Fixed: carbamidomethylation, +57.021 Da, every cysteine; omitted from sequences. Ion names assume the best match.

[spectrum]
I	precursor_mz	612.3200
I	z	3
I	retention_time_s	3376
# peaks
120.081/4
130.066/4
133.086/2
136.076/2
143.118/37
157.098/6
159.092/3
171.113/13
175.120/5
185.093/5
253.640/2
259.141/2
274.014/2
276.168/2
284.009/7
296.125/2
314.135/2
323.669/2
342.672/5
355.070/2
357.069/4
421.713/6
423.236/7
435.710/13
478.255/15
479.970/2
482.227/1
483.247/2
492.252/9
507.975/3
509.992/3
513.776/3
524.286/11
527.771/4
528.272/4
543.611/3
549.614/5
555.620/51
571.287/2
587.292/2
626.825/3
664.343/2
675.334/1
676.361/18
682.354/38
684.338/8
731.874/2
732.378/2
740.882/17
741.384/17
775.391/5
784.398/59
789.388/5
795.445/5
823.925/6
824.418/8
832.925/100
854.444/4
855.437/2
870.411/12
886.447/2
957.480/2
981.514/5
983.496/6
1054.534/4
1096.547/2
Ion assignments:
  120.081 imm. F
  143.118 a2
  157.098 PS-28 internal
  159.092 imm. W
  171.113 b2
  175.120 y1
  185.093 PS internal
  253.640 y4-18^2
  259.141 y2-17
  276.168 y2
  296.125 PSE-18 internal
  314.135 PSE internal
  423.236 y3
  524.286 y4
  555.620 y14^3
  626.825 y10^2
  664.343 y6-18
  676.361 y11^2
  682.354 y6
  684.338 PSEVRD internal
  731.874 y12-18^2
  732.378 y12-18^2+i
  740.882 y12^2
  741.384 y12^2+i
  775.391 y13-18^2
  784.398 y13^2
  795.445 y7
  823.925 y14-18^2
  824.418 y14-17^2
  832.925 y14^2
  854.444 b8
  981.514 y8
  1096.547 y9
Rank 1: AVPSEVRDWLASTFTR
Certainty: 0.99
Lower-ranked matches: none found
Modified residues: none; Source protein: Dual specificity calcium/calmodulin-dependent 3',5'-cyclic nucleotide phosphodiesterase 1C (PDE1C, Q14123); Residues: 97-112; Species: Homo sapiens; Order not fixed by the main ion series: A1-V2, A11-S12

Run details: Source organism: Homo sapiens. Method used for fragmentation: HCD.